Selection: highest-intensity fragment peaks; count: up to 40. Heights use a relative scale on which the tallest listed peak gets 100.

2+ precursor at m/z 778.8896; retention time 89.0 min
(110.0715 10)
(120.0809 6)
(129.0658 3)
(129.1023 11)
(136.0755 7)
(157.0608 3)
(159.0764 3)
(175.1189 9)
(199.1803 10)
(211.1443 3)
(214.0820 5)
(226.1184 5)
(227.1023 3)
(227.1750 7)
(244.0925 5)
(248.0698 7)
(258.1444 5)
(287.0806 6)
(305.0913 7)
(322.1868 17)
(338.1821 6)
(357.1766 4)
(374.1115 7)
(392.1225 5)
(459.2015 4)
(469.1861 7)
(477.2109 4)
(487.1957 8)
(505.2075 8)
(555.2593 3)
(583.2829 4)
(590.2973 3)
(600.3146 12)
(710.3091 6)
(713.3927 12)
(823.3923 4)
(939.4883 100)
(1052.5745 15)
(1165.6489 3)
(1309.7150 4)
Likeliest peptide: SC(cam)GSLLPELPQAER
ID confidence: firm
Formula: C65H109N19O23S
Calculated monoisotopic mass: 1555.7664 Da
Precursor error: -1.2 ppm
Intensity explained: 70%
Cleavages seen: 8 of 13
Source protein: Leucine rich pentatricopeptide repeat containing (lrpprc, A0A8C4NXJ6)
Location: 141-154
Neutral mass: 1555.765 Da
Order not shown by the fragments: S1-C2, P7-E8, P10-E13
Interpreted peaks: y1 = 175.1189; y5 = 600.3146; y6 = 713.3927; y8 = 939.4883; y9 = 1052.5745; y10 = 1165.6489; y12 = 1309.7150; b2 = 248.0698; b3 = 305.0913; b4 = 392.1225; b5 = 505.2075; y5-NH3 = 583.2829; b3-H2O = 287.0806; b4-H2O = 374.1115; b5-H2O = 487.1957; a5 = 477.2109; internal LL-CO = 199.1803; internal LP = 211.1443; internal PQ = 226.1184; internal PE = 227.1023; internal LL = 227.1750; internal GSL = 258.1444

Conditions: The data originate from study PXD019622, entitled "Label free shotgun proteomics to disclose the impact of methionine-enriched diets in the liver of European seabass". Taxon: Dicentrarchus labrax. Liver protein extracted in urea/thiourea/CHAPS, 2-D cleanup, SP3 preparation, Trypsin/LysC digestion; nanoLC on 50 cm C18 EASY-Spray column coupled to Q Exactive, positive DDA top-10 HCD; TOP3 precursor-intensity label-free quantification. Experimental condition: material: liver; time: 85 days of feeding. Enzyme: trypsin. The measurements were made on Q Exactive.